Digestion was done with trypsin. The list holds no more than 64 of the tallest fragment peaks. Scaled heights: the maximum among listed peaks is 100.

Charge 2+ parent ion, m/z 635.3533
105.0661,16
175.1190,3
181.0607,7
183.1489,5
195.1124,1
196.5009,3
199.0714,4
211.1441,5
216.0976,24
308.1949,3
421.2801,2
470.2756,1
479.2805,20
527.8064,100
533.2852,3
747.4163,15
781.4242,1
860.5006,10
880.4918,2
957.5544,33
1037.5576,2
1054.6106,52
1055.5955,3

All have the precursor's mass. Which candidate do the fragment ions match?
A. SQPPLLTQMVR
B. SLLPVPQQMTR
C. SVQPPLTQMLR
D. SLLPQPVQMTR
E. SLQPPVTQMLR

A, SQPPLLTQMVR. Series b and y, matched ions: 9 for A, 1 for B, 1 for C, 1 for D and 2 for E.

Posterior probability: 99%
Fragment ions: 175.1190 -> y(1); 533.2852 -> y(4); 747.4163 -> y(6); 860.5006 -> y(7); 957.5544 -> y(8); 479.2805 -> y(8)(2+); 1054.6106 -> y(9); 527.8064 -> y(9)(2+); 216.0976 -> b(2); 470.2756 -> y(8)-H2O(2+); 199.0714 -> b(2)-NH3; 183.1489 -> int PL-CO; 195.1124 -> int PP; 211.1441 -> int PL; 308.1949 -> int PPL; 421.2801 -> int PPLL